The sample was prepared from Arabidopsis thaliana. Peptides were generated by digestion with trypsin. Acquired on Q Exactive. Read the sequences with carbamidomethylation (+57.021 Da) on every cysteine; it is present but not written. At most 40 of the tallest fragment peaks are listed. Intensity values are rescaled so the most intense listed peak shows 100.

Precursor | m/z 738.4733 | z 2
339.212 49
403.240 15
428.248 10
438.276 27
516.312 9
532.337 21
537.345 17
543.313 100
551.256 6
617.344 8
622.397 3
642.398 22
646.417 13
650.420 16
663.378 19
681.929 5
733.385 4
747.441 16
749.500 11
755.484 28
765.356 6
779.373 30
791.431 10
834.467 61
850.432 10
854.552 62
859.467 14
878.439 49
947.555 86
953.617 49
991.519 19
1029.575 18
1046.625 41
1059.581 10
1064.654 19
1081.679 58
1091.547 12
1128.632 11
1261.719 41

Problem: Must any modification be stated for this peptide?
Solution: Modifications to report: none.

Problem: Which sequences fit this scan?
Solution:
1) IAPIQVVIVPIWK 0.99

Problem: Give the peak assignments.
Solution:
642.398  y5
755.484  y6 +I
854.552  y7 +V
953.617  y8 +V
1081.679  y9 +Q
646.417  y11++ +PI
681.929  y12++ +A
622.397  b6
1064.654  y9-NH3
537.345  PIQVV internal
Probably mixed in: LVSQVISSLTASLR (2+), giving b4 428.248, y7 747.441, y8 834.467, y9 947.555, y10 1046.625, y12 1261.719